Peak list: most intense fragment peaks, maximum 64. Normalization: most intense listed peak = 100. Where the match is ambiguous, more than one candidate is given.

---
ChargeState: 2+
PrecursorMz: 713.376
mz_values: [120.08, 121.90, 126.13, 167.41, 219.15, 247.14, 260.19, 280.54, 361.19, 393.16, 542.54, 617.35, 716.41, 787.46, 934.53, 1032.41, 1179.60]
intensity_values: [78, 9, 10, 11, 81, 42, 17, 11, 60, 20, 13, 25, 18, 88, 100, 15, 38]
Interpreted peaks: imm F 120.08 | a(2) 219.15 | b(2) 247.14 | y(2) 260.19 | b(3) 361.19 | int. NMF 393.16 | y(5) 617.35 | y(6) 716.41 | y(7) 787.46 | y(8) 934.53 | y(10) 1179.60
Rank 1: FVNMFAVLDELK, secure, 99%
Calculated monoisotopic mass: 1424.7374 Da
Share of listed intensity explained: 89%
Backbone bonds with an ion: 7 of 11
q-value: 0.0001
Order taken from the database: F1-V2, L8-E10, L11-K12

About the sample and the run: The study's record names Spodoptera frugiperda and Trichoplusia ni. The sample: strain: High Five; material: cells; extract: tryptic peptides, high pH reversed-phase prefractionated; method: MaxQuant Andromeda peak list, HCD FTMS. enzyme=trypsin. The peak lists were processed by MaxQuant, which moves fragments of known charge to their 1+ m/z.